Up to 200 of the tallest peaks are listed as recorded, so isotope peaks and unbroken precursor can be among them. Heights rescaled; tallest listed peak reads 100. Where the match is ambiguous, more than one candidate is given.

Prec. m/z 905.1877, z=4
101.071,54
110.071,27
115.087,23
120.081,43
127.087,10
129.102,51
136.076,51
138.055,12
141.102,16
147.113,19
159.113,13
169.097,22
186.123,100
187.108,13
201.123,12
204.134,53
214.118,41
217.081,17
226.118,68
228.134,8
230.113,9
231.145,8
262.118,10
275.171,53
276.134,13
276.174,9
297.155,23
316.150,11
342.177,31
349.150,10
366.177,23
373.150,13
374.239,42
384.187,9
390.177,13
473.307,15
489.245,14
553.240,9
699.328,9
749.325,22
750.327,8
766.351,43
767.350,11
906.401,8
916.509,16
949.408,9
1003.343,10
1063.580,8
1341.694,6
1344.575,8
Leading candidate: NVQFNYPQASVTDVTQNSFHNYFGGSEIVVAGK
Confidence: 90%
Modified residues: none | Molecular formula: C162H237N43O52 | Calculated monoisotopic mass: 3616.7223 Da | Backbone bonds with an ion: 11 of 32 | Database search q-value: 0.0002 | Measured neutral mass: 3616.722 Da | Residues the ladder does not order: N1-V2, N5-Y6, P7-Y22, G24-I28
Matched peaks: 101.071 (imm Q); 110.071 (imm H); 120.081 (imm F); 129.102 (y1-H2O); 136.076 (imm Y); 147.113 (y1); 186.123 (a2); 187.108 (y2-NH3); 201.123 (internal VT); 204.134 (y2); 214.118 (b2); 217.081 (internal TD); 226.118 (internal PQ); 228.134 (internal VQ); 230.113 (internal TQ); 262.118 (internal FN); 275.171 (y3); 276.134 (internal QF); 276.174 (y3 13C); 297.155 (internal PQA); 316.150 (internal VTD); 342.177 (b3); 349.150 (internal NSF); 374.239 (y4); 384.187 (internal PQAS); 390.177 (internal QFN); 473.307 (y5); 489.245 (b4); 553.240 (internal QFNY); 749.325 (b6-NH3); 750.327 (b6-NH3 13C); 766.351 (b6); 767.350 (b6 13C); 916.509 (y10); 1063.580 (y11)

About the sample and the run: The sample analysed here came from Rattus norvegicus. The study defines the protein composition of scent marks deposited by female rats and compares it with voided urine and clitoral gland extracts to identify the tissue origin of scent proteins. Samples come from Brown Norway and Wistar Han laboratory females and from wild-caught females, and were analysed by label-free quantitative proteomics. Sample conditions: method: nanoLC-MS/MS, data-dependent acquisition, label-free. Digestion was done with trypsin.